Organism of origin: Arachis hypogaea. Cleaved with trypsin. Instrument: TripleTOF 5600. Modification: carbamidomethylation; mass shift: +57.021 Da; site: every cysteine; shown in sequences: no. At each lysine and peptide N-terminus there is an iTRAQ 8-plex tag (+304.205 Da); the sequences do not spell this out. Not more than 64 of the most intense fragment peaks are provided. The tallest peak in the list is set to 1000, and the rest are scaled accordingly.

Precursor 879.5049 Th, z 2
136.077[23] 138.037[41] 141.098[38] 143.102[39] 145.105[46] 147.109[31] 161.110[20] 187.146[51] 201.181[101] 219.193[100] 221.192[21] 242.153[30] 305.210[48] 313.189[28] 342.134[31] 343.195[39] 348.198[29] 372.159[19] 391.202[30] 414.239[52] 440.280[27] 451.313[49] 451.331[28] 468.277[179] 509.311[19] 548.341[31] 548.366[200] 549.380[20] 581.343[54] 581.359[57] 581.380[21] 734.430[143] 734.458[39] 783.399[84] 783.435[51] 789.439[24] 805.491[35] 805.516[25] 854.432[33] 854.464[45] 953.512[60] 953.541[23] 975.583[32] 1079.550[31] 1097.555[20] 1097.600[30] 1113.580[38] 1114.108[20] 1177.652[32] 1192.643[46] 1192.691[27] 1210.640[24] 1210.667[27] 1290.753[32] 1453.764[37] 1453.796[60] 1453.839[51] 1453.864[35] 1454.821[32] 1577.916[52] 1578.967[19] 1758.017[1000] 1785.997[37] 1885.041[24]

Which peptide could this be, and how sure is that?
YISDAVGSLPK
Match confidence: high
Competing matches: none

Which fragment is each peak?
{"136.077": "Imm-Y", "305.210": "whole tag", "440.280": "a1", "451.313": "y1", "468.277": "b1", "548.366": "y2", "581.359": "b2", "805.516": "y5", "854.464": "b5", "953.512": "b6", "1079.550": "b8-H2O", "1177.652": "y9", "1192.643": "b9-H2O", "1210.667": "b9", "1290.753": "y10", "1758.017": "p"}

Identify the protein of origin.
Eukaryotic translation initiation factor 3 subunit F (Ahy_A10g049714, A0A444X2Q0), residues 234 to 244.

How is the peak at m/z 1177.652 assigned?
Peak at m/z 1177.652, assigned y9: the last 9 residues (SDAVGSLPK), charge 1+.

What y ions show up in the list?
y1, y2, y5, y9 and y10.